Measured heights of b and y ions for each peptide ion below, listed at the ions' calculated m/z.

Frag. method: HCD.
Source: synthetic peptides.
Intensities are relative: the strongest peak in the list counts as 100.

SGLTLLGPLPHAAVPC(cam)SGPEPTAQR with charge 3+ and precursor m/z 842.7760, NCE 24
175.119 1 y1
258.145 4 b3
359.193 9 b4
399.709 4 y7^2+
471.736 1 y9^2+
472.277 17 b5
572.315 8 y5
585.361 16 b6
600.277 57 y11^2+
614.856 2 b13^2+
642.382 7 b7
649.812 2 y12^2+
664.390 3 b14^2+
798.410 8 y7
837.904 19 y16^2+
855.432 6 y8
864.959 1 b18^2+
942.464 9 y9
942.973 38 y18^2+
971.484 100 y19^2+
978.006 3 b20^2+
1028.026 52 y20^2+
1084.568 14 y21^2+
1102.495 3 y10
1135.092 8 y22^2+
1199.547 34 y11
1228.705 2 b13
1298.616 3 y12
1327.773 20 b14
1369.653 3 y13
1440.690 1 y14

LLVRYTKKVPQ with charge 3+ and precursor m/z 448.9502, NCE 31
147.076 14 y1
227.175 9 b2
244.129 100 y2
343.198 6 y3
471.293 3 y4
501.827 3 b8^2+
559.838 53 y9^2+
616.380 46 y10^2+
874.551 3 b7

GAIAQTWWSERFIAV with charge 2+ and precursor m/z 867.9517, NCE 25
118.086 4 y1
189.123 32 y2
242.150 53 b3
302.207 6 y3
313.187 53 b4
441.246 21 b5
449.276 3 y4
542.293 31 b6
605.377 23 y5
643.817 100 b11^2+
717.352 78 b12^2+
728.373 17 b7
734.420 15 y6
773.894 32 b13^2+
809.412 32 b14^2+
821.452 63 y7
914.452 15 b8
1001.484 6 b9
1007.531 75 y8
1193.610 56 y9
1286.628 17 b11
1294.658 61 y10
1422.716 24 y11
1433.696 25 b12
1493.754 13 y12
1546.780 12 b13

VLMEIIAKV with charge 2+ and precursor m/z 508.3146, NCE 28
118.086 4 y1
213.160 47 b2
246.181 12 y2
317.218 12 y3
344.200 3 b3
402.238 8 y7^2+
430.302 12 y4
458.780 3 y8^2+
473.243 6 b4
543.386 16 y5
586.327 4 b5
672.429 28 y6
699.411 3 b6
770.448 2 b7
803.470 100 y7
916.554 23 y8

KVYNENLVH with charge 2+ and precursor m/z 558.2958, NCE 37
156.077 100 y1
228.171 4 b2
255.145 18 y2
368.229 4 y3
391.234 3 b3
482.272 4 y4
611.315 3 y5
725.358 4 y6
748.362 6 b6
861.446 5 b7
888.421 9 y7
960.515 2 b8
987.489 3 y8

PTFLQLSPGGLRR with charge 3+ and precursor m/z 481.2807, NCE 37
175.119 47 y1
199.108 33 b2
328.204 43 y6^2+
346.176 15 b3
371.720 27 y7^2+
428.262 28 y8^2+
459.260 3 b4
492.291 59 y9^2+
548.833 79 y10^2+
558.347 8 y5
587.319 10 b5
622.367 92 y11^2+
655.400 47 y6
672.891 100 y12^2+
700.403 9 b6
742.432 32 y7
855.516 18 y8
983.574 10 y9
1096.659 3 y10

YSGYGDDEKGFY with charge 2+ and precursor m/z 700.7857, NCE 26
182.081 36 y1
251.103 48 b2
308.124 22 b3
329.150 8 y2
386.171 3 y3
471.187 7 b4
514.266 14 y4
528.209 4 b5
547.227 9 y9^2+
575.738 4 y10^2+
610.249 8 b11^2+
619.254 10 y11^2+
643.309 12 y5
758.336 16 y6
873.362 17 y7
887.305 3 b8
930.384 100 y8
1015.400 3 b9
1072.422 12 b10
1093.447 21 y9
1150.469 78 y10
1219.490 23 b11
1237.501 36 y11

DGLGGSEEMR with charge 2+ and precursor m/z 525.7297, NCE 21
173.056 4 b2
175.119 2 y1
286.140 26 b3
306.159 3 y2
343.161 10 b4
383.163 2 y7^2+
400.183 3 b5
435.202 3 y3
439.705 18 y8^2+
468.216 3 y9^2+
487.215 2 b6
564.245 6 y4
651.277 9 y5
708.298 28 y6
745.300 1 b8
765.320 100 y7
878.404 2 y8

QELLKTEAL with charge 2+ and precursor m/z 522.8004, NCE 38
132.102 100 y1
203.139 49 y2
258.108 28 b2
371.193 16 b3
433.229 5 y4
457.253 10 b8^2+
561.324 49 y5
674.408 20 y6
787.492 9 y7

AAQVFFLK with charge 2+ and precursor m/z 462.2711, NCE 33
143.081 71 b2
147.113 67 y1
260.197 68 y2
271.140 29 b3
277.670 7 y4^2+
370.208 4 b4
407.265 69 y3
517.277 2 b5
554.334 100 y4
653.402 92 y5
781.461 45 y6
852.498 17 y7